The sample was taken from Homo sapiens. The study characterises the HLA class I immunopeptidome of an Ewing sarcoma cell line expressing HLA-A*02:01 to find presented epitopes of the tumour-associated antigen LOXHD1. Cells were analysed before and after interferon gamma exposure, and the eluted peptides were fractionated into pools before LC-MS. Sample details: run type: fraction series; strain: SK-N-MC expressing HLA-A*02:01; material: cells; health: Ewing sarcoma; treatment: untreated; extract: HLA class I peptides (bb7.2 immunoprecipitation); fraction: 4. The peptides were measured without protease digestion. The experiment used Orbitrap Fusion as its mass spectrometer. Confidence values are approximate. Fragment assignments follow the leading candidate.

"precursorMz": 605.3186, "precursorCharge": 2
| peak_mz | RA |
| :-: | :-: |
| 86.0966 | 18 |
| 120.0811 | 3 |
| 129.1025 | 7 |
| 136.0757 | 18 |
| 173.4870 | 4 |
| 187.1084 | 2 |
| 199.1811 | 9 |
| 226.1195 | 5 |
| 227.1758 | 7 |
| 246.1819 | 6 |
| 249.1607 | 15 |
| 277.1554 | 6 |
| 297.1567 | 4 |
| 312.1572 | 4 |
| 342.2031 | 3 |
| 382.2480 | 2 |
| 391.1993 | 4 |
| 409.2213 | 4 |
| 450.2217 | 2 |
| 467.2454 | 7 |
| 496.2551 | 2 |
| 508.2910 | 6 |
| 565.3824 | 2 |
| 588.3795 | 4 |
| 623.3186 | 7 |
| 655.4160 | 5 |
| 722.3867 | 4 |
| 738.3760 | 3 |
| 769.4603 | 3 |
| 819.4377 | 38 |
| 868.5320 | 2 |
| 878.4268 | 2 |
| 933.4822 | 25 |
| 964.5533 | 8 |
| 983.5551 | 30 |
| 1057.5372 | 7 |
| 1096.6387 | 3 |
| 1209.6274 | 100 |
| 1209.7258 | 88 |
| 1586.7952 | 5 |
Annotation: 409.2213: y(3), 508.2910: y(4), 623.3186: y(5), 722.3867: y(6), 819.4377: y(7), 933.4822: y(8), 467.2454: y(8)^2, 277.1554: b(2), 391.1993: b(3), 249.1607: a(2), 1209.6274: precursor, 312.1572: internal PVD, 86.0966: imm(L/I), 120.0811: imm(F), 136.0757: imm(Y)
Call: YLNPVDVSRF
Posterior probability: 0.99
Modifications: none
Chemical formula: C56H84N14O16
Precursor error: +3.0 ppm
Bond coverage: 6 of 9
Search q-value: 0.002
From protein: Zinc finger protein GLI2 (GLI2, P10070)
Position in protein: 209-218
Species: Homo sapiens